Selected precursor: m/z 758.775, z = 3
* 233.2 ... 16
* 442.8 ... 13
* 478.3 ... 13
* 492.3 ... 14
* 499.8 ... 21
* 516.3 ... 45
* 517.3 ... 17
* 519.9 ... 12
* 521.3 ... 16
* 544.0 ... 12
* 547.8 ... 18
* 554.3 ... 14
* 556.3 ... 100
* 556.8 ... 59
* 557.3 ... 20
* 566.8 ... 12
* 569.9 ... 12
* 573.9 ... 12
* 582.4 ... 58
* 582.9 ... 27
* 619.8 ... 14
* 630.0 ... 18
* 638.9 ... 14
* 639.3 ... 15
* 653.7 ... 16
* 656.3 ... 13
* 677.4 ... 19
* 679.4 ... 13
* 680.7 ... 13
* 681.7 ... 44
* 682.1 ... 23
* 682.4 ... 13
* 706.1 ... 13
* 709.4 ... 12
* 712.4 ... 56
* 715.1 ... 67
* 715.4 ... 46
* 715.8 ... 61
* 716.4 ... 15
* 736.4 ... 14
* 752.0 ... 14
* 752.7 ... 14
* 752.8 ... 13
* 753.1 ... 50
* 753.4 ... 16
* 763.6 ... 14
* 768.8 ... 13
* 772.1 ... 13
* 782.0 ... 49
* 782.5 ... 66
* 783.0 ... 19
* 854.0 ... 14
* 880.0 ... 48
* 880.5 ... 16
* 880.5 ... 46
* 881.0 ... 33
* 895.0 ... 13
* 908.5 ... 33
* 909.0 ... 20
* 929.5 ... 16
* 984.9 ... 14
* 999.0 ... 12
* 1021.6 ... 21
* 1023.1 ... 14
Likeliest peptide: VRGQKVLDSGAPIKIPVGPETL (confidence 90%)
Elemental formula: C102H176N28O30
Taxon: Homo sapiens
Neutral mass: 2273.303 Da
Matched peaks:
| m/z | ion |
|---|---|
| 556.3 | b11²⁺ |
| 582.4 | y11²⁺ |
| 712.4 | y7 |
| 753.1 | parent-H2O³⁺ |
| 782.0 | b15²⁺ |
| 880.0 | b17²⁺ |
| 715.4 | b21³⁺ |
| 516.3 | y5 |
| 681.7 | b20³⁺ |
| 908.5 | b18²⁺ |
| 1021.6 | b20²⁺ |
| 517.3 | y5+i |
| 233.2 | y2 |
| 492.3 | b9²⁺ |
| 763.6 | b7-H2O |

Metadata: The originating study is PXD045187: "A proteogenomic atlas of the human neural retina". Origin (species): Homo sapiens. Proteogenomic atlas of the healthy human neural retina, combining long-read RNA sequencing, whole-genome sequencing and shotgun proteomics to find novel transcript and protein isoforms. Neural retina from three donors without visual impairment was digested with several proteases to maximise coverage and searched against a custom database of predicted novel open reading frames. The sample: material: neural retina; clinical group: healthy (no visual impairment). The protease used was chymotrypsin. Instrument for these spectra: timsTOF Pro 2. Fragments were measured at unit resolution, so match them within 0.5 m/z.